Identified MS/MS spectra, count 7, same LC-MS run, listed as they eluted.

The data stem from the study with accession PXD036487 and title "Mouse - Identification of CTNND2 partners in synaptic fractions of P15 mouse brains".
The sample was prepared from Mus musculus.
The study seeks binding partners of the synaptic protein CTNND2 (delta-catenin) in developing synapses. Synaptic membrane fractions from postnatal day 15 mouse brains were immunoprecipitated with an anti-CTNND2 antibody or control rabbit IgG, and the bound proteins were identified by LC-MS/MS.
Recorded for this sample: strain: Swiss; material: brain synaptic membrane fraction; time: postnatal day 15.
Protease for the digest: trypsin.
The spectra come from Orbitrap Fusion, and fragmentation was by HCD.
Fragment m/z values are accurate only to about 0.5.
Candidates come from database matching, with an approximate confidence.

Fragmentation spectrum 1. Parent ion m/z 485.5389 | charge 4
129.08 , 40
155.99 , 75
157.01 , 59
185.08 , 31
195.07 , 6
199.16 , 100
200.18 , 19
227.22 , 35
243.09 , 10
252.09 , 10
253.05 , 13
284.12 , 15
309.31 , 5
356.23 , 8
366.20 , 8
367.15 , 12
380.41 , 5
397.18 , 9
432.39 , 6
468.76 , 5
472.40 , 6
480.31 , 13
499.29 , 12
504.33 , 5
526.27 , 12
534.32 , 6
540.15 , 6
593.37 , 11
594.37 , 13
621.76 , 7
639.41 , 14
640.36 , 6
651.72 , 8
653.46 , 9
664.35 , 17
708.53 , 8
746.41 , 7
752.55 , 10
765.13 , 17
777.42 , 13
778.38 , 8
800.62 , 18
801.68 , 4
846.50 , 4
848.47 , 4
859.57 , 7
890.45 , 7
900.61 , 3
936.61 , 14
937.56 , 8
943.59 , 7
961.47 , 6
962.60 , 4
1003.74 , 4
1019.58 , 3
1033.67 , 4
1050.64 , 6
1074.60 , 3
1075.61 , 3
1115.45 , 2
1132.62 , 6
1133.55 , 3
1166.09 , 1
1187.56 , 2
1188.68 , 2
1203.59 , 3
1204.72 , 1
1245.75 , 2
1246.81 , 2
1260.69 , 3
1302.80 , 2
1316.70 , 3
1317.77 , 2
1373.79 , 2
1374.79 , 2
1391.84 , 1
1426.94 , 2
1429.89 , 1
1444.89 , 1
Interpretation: IILAILDHNPSILEIKH
Match probability: 99%
Calculated mass: 1938.1302 Da | Bond coverage: 12 of 16 | Neutral mass: 1938.126 Da
Fragment annotation: 155.99: y1, 199.16: a2, 227.22: b2, 284.12: y2, 397.18: y3, 468.76: y8(2+), 526.27: y4, 594.37: y10(2+) or b11(2+), 639.41: y5, 640.36: y5 iso1, 651.72: y11(2+), 708.53: y12(2+), 752.55: y6 or b7, 765.13: y13(2+), 800.62: y14(2+), 936.61: y8, 937.56: y8 iso1, 1003.74: b9, 1033.67: y9-NH3, 1050.64: y9, 1302.80: y11

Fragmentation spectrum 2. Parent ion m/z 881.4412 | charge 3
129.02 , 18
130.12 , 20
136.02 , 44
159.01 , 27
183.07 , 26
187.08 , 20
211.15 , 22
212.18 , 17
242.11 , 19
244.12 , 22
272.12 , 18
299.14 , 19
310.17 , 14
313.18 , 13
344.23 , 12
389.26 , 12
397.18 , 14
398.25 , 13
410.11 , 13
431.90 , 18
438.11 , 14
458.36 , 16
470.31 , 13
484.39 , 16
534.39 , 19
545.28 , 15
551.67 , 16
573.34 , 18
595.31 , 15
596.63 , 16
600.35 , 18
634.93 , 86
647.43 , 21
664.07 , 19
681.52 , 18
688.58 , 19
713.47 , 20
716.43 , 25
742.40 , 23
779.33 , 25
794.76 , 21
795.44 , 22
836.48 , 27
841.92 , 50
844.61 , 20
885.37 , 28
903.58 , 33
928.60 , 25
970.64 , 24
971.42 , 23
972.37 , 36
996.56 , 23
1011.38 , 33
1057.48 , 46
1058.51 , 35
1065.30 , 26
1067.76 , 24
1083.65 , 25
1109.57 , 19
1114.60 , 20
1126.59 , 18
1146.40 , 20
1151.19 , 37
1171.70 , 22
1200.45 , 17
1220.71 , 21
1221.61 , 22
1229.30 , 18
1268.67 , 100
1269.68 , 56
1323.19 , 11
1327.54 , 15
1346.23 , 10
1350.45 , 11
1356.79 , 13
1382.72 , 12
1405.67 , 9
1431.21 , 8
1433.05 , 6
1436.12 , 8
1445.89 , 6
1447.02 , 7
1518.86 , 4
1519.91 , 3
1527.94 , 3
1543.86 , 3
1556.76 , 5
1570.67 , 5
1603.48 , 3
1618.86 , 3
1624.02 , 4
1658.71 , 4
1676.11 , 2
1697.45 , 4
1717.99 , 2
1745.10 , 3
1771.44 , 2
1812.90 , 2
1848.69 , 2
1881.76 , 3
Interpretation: GQGTANPNGYISTLPGSSVVFHWPR
Match probability: 99%
Calculated mass: 2641.3037 Da | Bond coverage: 11 of 24 | Neutral mass: 2641.302 Da
Fragment annotation: 136.02: imm. Y, 159.01: imm. W, 272.12: y2, 344.23: b4, 397.18: b5-H2O, 458.36: y3, 595.31: y4, 634.93: y11(2+) or y17(3+), 742.40: y5, 779.33: b9-H2O, 841.92: y15(2+), 1057.48: y19(2+), 1114.60: y9 or y20(2+), 1171.70: y10, 1200.45: y22(2+), 1229.30: y23(2+), 1268.67: y11, 1269.68: y11 iso1

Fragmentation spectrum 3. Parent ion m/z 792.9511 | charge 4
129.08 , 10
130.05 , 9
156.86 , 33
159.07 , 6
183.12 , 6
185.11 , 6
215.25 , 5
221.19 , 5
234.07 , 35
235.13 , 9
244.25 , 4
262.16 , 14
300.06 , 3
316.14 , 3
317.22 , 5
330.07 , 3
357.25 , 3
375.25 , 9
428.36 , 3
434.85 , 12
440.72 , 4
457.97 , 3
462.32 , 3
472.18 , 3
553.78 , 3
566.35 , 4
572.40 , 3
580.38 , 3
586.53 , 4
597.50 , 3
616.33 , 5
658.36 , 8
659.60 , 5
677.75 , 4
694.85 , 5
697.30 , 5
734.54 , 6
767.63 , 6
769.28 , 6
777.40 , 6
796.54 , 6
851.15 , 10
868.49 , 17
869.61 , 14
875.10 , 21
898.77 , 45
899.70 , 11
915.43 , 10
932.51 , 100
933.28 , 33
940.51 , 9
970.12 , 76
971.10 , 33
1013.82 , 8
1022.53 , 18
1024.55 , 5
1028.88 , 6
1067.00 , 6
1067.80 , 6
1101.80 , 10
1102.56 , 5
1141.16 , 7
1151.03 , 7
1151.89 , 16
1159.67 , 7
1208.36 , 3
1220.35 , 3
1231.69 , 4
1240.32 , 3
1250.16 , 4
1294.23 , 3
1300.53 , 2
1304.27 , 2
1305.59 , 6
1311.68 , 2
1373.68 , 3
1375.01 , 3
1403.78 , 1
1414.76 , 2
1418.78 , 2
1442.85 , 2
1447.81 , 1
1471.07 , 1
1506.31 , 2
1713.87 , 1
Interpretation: NFLTAAIRPHGIFGPRDPQLVPILIDAAR
Match probability: 99%
Calculated mass: 3167.7720 Da | Bond coverage: 9 of 28 | Neutral mass: 3167.775 Da
Fragment annotation: 159.07: y3(2+), 234.07: a2, 244.25: b2-H2O, 262.16: b2, 317.22: y3, 357.25: b3-H2O, 375.25: b3, 434.85: y8(2+), 658.36: y6, 851.15: y23(3+), 868.49: y8, 875.10: b16(2+) or y24(3+), 898.77: y25(3+), 932.51: b17(2+) or y26(3+), 970.12: y27(3+), 1024.55: y19(2+), 1101.80: b20(2+)

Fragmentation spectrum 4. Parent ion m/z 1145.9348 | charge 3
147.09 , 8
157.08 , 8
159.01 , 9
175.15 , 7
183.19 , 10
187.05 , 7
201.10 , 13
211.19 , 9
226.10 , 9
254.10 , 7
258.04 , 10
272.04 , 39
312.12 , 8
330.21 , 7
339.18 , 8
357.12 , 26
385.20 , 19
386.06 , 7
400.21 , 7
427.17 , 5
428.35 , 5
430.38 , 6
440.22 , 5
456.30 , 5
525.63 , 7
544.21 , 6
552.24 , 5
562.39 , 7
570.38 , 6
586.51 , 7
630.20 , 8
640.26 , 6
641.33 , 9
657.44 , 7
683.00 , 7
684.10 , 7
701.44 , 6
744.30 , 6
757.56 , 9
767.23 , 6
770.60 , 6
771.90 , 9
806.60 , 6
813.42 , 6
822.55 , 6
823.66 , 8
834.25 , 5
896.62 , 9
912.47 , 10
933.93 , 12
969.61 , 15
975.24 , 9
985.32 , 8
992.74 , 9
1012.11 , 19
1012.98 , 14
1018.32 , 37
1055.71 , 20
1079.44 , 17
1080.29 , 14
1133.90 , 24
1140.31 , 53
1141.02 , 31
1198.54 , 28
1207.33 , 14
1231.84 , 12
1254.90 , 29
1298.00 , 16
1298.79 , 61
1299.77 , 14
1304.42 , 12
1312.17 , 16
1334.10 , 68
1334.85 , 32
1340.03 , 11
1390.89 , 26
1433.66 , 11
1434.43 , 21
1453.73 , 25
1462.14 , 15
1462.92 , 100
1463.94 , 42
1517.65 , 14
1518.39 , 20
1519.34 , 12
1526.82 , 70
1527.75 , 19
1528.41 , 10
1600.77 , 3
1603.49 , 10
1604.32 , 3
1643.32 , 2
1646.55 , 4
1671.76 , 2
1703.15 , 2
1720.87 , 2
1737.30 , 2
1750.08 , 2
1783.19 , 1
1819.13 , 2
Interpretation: EAAIQGSLASLEAEQASIRHLGNQMEASLLAVK
Match probability: 99%
Calculated mass: 3434.7828 Da | Bond coverage: 17 of 32 | Neutral mass: 3434.783 Da
Fragment annotation: 147.09: y1, 183.19: b2-H2O, 201.10: b2, 254.10: b3-H2O, 272.04: b3, 357.12: a4, 385.20: b4, 430.38: y4, 552.24: b6-H2O, 570.38: b6, 640.26: b7-NH3, 657.44: b7, 701.44: y7, 770.60: b8, 834.25: y15(2+), 912.47: b26(3+), 933.93: y17(2+), 969.61: y18(2+), 975.24: y28(3+), 1018.32: y29(3+), 1055.71: y30(3+), 1079.44: y31(3+) or b21-H2O(2+), 1133.90: y21(2+), 1140.31: p-H2O(3+), 1198.54: y22(2+), 1254.90: y23(2+), 1298.00: y24(2+), 1334.10: y25(2+), 1433.66: y27(2+), 1462.14: y28(2+)

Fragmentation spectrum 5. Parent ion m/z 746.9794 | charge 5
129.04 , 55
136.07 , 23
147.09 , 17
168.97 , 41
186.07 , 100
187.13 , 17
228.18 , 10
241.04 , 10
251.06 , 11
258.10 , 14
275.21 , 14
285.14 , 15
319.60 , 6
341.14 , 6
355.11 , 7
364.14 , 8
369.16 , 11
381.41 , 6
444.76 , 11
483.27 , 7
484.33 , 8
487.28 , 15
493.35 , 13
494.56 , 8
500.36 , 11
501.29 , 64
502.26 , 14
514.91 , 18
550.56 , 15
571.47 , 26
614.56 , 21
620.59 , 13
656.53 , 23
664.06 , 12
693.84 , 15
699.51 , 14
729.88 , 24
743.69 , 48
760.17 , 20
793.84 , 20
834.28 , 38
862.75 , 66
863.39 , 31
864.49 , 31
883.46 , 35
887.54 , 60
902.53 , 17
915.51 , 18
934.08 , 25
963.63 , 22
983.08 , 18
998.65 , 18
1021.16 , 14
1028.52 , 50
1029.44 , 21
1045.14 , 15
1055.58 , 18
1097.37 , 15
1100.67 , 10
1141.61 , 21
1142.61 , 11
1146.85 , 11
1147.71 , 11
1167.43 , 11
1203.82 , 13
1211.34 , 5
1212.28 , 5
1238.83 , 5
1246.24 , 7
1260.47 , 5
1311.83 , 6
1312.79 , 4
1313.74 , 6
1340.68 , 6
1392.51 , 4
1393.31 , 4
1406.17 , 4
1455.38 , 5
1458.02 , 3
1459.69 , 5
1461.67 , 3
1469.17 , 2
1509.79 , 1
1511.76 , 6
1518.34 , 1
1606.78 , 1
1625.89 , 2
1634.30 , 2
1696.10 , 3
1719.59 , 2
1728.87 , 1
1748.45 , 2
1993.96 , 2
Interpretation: GQVLFDRVCEHLNLLEKDYFGLLFQDHPEQK
Match probability: 99%
Calculated mass: 3729.8614 Da | Bond coverage: 16 of 30 | Neutral mass: 3729.861 Da
Fragment annotation: 129.04: y1-H2O, 136.07: imm. Y, 147.09: y1, 168.97: b2-NH3, 186.07: b2, 258.10: y2-NH3, 275.21: y2, 285.14: b3, 319.60: y5(2+), 381.41: b4-NH3, 483.27: y4-H2O, 484.33: y4-NH3, 501.29: y4, 502.26: y4 iso1, 514.91: y8(2+), 571.47: y9(2+), 656.53: y11(2+), 699.51: b12(2+), 729.88: y12(2+), 743.69: p-H2O(5+), 863.39: y7-H2O, 887.54: a8, 915.51: b8, 934.08: b16(2+), 1028.52: y8, 1029.44: y8 iso1, 1045.14: y17-H2O(2+), 1055.58: b18(2+), 1141.61: y9, 1142.61: y9 iso1, 1167.43: y19(2+), 1311.83: y11, 1312.79: y11 iso1, 1511.76: b13, 1993.96: y16

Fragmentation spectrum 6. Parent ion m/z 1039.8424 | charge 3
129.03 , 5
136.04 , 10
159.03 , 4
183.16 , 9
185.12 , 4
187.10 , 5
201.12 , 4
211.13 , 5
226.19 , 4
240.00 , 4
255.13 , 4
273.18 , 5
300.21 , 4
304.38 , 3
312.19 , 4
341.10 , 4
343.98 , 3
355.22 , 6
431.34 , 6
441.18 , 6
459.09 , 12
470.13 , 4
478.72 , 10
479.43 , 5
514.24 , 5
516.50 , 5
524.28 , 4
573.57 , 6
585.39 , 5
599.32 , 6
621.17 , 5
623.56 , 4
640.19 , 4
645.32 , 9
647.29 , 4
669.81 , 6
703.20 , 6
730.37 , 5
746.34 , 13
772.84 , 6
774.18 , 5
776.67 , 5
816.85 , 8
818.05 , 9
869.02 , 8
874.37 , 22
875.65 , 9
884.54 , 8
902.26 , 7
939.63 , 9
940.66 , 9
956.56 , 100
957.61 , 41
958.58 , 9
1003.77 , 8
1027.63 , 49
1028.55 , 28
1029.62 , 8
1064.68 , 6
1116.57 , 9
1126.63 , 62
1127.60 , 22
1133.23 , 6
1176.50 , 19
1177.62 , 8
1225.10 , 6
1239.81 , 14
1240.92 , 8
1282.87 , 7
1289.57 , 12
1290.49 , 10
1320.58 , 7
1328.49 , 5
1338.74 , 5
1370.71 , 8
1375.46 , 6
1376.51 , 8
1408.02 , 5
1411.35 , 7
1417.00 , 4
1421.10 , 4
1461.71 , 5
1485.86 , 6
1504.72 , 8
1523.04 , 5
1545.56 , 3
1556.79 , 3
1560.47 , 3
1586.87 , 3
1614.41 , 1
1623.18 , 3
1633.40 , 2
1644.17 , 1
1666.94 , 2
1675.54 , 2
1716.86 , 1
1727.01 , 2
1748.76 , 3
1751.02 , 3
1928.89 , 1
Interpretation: KEWNGMMGELLSGQADMIVAPLTINNER
Match probability: 90%
Calculated mass: 3116.5093 Da | Bond coverage: 11 of 27 | Neutral mass: 3116.505 Da
Fragment annotation: 159.03: imm. W, 478.72: y8(2+), 645.32: y5, 746.34: y6 or b6, 816.85: b15(2+), 874.37: b16(2+), 939.63: b17(2+) or y8-NH3, 956.56: y8, 957.61: y8 iso1, 1027.63: y9, 1028.55: y9 iso1, 1126.63: y10, 1127.60: y10 iso1, 1176.50: b10, 1177.62: b10 iso1, 1239.81: y11, 1240.92: y11 iso1, 1289.57: b11, 1290.49: b11 iso1, 1370.71: y12, 1376.51: b12, 1485.86: y13, 1556.79: y14

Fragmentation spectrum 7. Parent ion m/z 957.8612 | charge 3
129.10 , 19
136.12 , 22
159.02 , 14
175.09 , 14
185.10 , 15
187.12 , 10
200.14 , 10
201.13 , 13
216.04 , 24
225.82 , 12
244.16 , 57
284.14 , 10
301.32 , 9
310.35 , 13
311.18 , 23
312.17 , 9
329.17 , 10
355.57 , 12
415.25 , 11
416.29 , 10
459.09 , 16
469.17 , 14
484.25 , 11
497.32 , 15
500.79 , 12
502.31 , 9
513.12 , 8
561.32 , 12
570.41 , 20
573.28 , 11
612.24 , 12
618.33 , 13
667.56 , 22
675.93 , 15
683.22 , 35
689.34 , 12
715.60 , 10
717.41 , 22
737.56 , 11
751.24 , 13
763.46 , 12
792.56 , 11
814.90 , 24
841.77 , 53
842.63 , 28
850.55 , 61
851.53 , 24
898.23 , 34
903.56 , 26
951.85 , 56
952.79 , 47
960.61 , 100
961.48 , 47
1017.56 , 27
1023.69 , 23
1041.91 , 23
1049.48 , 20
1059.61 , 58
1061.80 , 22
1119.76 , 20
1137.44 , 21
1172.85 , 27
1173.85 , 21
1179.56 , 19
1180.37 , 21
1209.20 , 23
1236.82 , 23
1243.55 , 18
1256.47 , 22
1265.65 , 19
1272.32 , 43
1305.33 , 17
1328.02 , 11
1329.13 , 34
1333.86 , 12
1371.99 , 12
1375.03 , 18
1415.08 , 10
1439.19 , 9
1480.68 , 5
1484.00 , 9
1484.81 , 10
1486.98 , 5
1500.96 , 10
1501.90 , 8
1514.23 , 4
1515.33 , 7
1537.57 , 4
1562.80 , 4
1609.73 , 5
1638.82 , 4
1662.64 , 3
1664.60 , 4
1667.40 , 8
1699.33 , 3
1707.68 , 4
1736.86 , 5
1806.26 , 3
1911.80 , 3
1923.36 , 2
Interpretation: QSIANFLSRPTEGVQALVGGYIGGLVPK
Match probability: 99%
Calculated mass: 2870.5654 Da | Bond coverage: 15 of 27 | Neutral mass: 2870.562 Da
Fragment annotation: 129.10: y1-H2O, 136.12: imm. Y, 216.04: b2, 244.16: y2, 311.18: b3-H2O, 329.17: b3, 497.32: b5-NH3, 570.41: y6, 751.24: b14(2+), 814.90: b15(2+), 850.55: b16(2+), 898.23: b17-H2O(2+), 903.56: y9, 951.85: p-H2O(3+), 960.61: y10, 961.48: y10 iso1, 1017.56: b9, 1049.48: y21(2+), 1059.61: y11, 1172.85: y12, 1173.85: y12 iso1, 1180.37: b23(2+), 1236.82: y24(2+), 1265.65: b25(2+), 1272.32: y25(2+), 1329.13: y26(2+)